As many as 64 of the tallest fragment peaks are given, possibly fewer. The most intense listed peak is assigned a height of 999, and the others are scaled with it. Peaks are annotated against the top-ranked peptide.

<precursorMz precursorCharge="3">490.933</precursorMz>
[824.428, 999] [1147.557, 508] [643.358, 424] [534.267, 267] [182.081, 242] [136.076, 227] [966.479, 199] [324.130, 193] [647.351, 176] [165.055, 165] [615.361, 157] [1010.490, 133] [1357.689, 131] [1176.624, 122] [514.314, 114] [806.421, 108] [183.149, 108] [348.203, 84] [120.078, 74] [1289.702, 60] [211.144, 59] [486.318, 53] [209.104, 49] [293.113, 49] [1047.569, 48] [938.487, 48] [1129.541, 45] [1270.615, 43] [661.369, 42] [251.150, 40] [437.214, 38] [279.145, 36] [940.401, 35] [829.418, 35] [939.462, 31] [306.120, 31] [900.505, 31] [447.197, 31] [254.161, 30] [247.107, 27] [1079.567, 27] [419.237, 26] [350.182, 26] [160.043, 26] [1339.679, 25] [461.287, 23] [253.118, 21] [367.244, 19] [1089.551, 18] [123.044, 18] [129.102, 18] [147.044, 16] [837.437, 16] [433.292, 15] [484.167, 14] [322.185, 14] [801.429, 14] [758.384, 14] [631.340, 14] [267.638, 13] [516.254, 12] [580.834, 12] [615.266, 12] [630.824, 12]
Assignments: imm(Y) (136.076), y1 (182.081), a2 (183.149), internal-HA (209.104), b2 (211.144), internal-IH (251.150), internal-PR (254.161), y2-H2O (293.113), internal-IHA (322.185), internal-HAD (324.130), internal-PIH (348.203), internal-PRL (367.244), a4 (433.292), internal-IHAD (437.214), b4 (461.287), b5-H2O (514.314), internal-PIHAD (534.267), b10++ (580.834), y10++ (630.824), internal-PRLFE (643.358), b6 (647.351), y6-H2O (806.421), y6 (824.428), b8 (900.505), y7 (939.462), y8 (1010.490), y9-H2O (1129.541), y9 (1147.557), b11 (1289.702), y11-H2O (1339.679), y11 (1357.689)
Best hit: IPIHADPRLFEY (99%)
Modified residues: none; Elemental formula: C70H103N17O18; Intensity explained: 75%; Bond coverage: 9 of 11; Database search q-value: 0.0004; Species: Homo sapiens; Observed mass: 1469.777 Da

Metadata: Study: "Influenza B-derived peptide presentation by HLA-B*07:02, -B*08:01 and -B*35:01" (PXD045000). The sample is from Homo sapiens. Recorded for this sample: strain: C1R.B*35:01; material: B-lymphoblastoid cells; genotype: transfected with HLA-B*35:01; treatment: uninfected; extract: HLA class I peptides immunopurified with W6/32 antibody; fraction: pool 6. The peptides were analyzed without enzymatic digestion. Mass spectrometer: Q Exactive.